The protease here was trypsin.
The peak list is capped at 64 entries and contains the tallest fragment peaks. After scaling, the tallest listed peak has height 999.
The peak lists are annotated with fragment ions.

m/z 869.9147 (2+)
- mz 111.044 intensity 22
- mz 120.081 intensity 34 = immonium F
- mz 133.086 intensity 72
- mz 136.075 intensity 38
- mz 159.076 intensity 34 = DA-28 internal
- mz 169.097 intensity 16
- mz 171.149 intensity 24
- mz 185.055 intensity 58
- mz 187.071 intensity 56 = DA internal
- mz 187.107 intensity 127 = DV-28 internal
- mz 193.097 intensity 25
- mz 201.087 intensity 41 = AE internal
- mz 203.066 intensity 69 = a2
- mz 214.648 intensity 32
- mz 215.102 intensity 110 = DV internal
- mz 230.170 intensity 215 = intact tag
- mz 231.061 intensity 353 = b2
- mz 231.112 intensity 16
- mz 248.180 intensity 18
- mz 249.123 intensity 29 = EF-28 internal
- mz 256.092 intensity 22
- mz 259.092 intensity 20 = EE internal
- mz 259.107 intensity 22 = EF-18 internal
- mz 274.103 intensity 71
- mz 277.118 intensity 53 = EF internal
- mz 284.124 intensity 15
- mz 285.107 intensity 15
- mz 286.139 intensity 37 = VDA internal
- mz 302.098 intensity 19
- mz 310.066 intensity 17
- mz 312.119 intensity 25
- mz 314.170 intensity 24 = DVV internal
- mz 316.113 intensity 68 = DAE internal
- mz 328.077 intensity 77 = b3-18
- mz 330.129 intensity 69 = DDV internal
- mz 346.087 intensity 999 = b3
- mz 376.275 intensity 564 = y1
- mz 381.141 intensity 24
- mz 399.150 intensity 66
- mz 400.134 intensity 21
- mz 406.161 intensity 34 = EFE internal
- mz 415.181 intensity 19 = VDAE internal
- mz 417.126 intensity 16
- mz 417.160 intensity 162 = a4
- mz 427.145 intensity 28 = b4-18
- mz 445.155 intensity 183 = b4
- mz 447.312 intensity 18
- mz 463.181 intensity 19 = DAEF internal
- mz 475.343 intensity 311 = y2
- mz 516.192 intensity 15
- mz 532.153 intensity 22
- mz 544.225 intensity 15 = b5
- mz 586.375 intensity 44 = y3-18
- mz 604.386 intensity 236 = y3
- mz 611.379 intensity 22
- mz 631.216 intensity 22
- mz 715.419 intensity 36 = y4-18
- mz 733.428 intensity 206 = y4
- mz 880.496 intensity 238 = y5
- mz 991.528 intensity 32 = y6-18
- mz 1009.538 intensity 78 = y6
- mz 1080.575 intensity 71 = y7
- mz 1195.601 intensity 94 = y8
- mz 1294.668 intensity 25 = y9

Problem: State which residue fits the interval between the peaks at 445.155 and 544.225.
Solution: Subtraction gives 99.070, which matches the residue mass of valine (V) (99.068).

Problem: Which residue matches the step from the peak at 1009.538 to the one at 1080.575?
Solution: They sit 71.037 apart, and that matches alanine (A) (residue mass 71.037).

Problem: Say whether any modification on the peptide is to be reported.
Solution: Yes, it is modified: a TMT 6/10/11-plex tag on K13.

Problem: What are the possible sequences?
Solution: DDDVVDAEFEEVK[TMT6plex], 99%

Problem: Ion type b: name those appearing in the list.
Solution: b2, b3, b4 and b5.